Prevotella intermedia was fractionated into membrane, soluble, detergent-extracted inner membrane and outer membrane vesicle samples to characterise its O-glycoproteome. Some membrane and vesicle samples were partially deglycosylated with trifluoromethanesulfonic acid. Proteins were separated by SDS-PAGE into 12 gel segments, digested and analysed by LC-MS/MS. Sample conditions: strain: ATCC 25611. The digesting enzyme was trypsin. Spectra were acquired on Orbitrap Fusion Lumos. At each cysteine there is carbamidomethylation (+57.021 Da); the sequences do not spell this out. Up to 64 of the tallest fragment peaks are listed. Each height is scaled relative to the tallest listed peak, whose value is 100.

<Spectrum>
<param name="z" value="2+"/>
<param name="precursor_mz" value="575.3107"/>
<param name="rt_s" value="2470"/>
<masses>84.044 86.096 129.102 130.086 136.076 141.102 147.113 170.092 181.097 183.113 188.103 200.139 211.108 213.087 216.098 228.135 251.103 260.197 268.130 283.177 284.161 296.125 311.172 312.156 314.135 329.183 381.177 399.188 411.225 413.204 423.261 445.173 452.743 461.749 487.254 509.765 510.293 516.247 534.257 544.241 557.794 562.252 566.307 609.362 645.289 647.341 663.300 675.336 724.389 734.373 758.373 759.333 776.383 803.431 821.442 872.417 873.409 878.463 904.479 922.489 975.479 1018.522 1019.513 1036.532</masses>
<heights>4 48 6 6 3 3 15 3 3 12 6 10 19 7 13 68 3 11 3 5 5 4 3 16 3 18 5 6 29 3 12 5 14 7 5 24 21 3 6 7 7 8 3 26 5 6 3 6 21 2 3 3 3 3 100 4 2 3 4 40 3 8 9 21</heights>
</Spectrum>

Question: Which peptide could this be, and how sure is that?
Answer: INTPDVSYLK
Confidence: 99%

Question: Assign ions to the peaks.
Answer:
y_1: 147.113
y_2: 260.197
y_3: 423.261
y_4: 510.293
y_5: 609.362
y_6: 724.389
y_7: 821.442
y_7++: 411.225
y_8: 922.489
y_8++: 461.749
y_9: 1036.532
b_2: 228.135
b_3: 329.183
y_1-H2O: 129.102
y_1-NH3: 130.086
y_7-H2O: 803.431
y_8-H2O: 904.479
y_8-H2O++: 452.743
y_9-H2O: 1018.522
y_9-NH3: 1019.513
y_9-H2O++: 509.765
b_2-NH3: 211.108
b_3-H2O: 311.172
b_3-NH3: 312.156
b_8-H2O: 872.417
a_2: 200.139
p-H2O++: 566.307
internal NT-CO: 188.103
internal PD: 213.087
internal NT: 216.098
internal SY: 251.103
internal TPD-H2O: 296.125
internal TPD: 314.135
internal PDVS: 399.188
internal TPDV: 413.204
internal PDVSY: 562.252
internal PDVSYL: 675.336
immonium L/I: 86.096
immonium Y: 136.076